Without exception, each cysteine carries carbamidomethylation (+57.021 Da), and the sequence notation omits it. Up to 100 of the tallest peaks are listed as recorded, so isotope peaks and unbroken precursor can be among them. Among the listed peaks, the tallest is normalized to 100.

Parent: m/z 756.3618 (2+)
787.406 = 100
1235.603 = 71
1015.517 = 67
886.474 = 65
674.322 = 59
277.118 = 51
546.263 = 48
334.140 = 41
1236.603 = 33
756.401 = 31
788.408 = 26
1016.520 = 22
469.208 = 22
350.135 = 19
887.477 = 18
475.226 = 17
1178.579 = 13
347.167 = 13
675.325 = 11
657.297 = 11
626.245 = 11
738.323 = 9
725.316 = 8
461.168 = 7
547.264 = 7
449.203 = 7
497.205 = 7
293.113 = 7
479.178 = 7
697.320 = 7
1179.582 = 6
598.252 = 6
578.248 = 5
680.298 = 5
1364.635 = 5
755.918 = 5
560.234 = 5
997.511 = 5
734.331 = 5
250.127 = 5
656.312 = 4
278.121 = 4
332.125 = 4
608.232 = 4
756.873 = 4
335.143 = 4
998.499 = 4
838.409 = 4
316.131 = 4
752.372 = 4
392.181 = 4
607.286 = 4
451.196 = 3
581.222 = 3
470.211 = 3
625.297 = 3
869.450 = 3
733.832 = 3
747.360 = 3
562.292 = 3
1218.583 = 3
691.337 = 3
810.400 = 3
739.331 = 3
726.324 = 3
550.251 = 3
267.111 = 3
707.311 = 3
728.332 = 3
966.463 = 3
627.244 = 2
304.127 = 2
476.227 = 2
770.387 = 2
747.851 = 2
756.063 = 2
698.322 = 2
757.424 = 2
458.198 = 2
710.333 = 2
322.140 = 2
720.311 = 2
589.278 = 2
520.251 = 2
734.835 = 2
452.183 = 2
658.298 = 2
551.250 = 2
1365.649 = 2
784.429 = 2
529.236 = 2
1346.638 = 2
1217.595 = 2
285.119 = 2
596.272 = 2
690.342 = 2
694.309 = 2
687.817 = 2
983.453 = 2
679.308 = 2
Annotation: y3 +DGR 347.17; y4 +Q 475.23; y5 +A 546.26; y6 +Q 674.32; y7 +L 787.41; y8 +V 886.47; y9 +E 1015.52; y10 +Y 1178.58; y11 +G 1235.60; y12 +E 1364.64; b2 +FE 277.12; b3 +G 334.14; b4 +Y 497.21; b5 +E 626.25; b6 +V 725.32; b8 +LQ 966.46; y4-NH3 458.20; y5-NH3 529.24; y6-H2O 656.31; y6-NH3 657.30; y7-NH3 770.39; y8-NH3 869.45; y9-H2O 997.51; y9-NH3 998.50; y11-H2O 1217.60; y11-NH3 1218.58; y12-H2O 1346.64; b3-H2O 316.13; b5-H2O 608.23; b6-H2O 707.31; a4 469.21; a5 598.25; a6 697.32; precursor-H2O++ 747.36; precursor-NH3++ 747.85; internal YE 293.11; internal EGY-H2O 332.13; internal EGY 350.14; internal YEV 392.18; internal GYEV 449.20; internal EGYE 479.18; b2 M+1 278.12; b3 M+1 335.14; a4 M+1 470.21; y4 M+1 476.23; y5 M+1 547.26; b5 M+1 627.24; y6-NH3 M+1 658.30; y6 M+1 675.33; a6 M+1 698.32; b6 M+1 726.32; y7 M+1 788.41; y8 M+1 887.48; y9 M+1 1016.52; y10 M+1 1179.58; y11 M+1 1236.60; y12 M+1 1365.65
Best match: FEGYEVLQAQDGR (confidence 0.99)
Molecular formula: C66H98N18O23
Theoretical neutral mass: 1510.7052 Da
Precursor error: +2.5 ppm
Intensity explained: 84%
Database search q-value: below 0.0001
Precursor neutral mass: 1510.709 Da
Stretches of unproven order: D11-R13

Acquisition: Sample: Myxococcus xanthus DK 1622. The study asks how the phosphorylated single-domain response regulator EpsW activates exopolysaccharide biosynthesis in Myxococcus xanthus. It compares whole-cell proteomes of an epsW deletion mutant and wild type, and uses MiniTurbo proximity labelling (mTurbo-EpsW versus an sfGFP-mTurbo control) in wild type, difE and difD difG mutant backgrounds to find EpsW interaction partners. Conditions of this sample: strain: DK1622 background; material: cells. The protein sample was treated with trypsin for digestion. Spectra from Orbitrap Exploris 480, fragmentation method HCD.